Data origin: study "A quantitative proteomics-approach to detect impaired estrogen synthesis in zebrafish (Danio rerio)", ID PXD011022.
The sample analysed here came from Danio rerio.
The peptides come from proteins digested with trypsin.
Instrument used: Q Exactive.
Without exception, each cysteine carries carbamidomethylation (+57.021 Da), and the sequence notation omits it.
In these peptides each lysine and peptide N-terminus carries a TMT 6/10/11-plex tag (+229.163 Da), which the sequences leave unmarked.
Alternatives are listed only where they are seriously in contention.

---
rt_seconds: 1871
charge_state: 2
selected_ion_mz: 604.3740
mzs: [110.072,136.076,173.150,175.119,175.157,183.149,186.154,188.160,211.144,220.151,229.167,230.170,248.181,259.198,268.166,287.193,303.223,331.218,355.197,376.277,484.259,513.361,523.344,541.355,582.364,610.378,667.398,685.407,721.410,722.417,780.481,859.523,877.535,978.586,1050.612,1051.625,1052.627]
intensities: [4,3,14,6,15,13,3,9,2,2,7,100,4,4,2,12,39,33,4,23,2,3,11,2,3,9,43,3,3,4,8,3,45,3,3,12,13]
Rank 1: TPIGSFK [near certain, 99%]
Mods: only the fixed ones
Formula: C51[13C]8H96N10[15N]2O14
Error: -3.6 ppm
Intensity explained: 73%
Bond coverage: 6 of 6
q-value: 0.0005
Taxon: Danio rerio
Fragment assignments:
- 376.277: y1 +K
- 523.344: y2 +F
- 610.378: y3 +S
- 667.398: y4 +G
- 780.481: y5 +I
- 877.535: y6 +P
- 331.218: b1 +T
- 541.355: b3 +PI
- 685.407: b5 +GS
- 859.523: y6-H2O
- 303.223: a1
- 513.361: a3
- 183.149: int. PI-CO
- 211.144: int. PI
- 268.166: int. PIG
- 355.197: int. PIGS
- 230.170: cleaved tag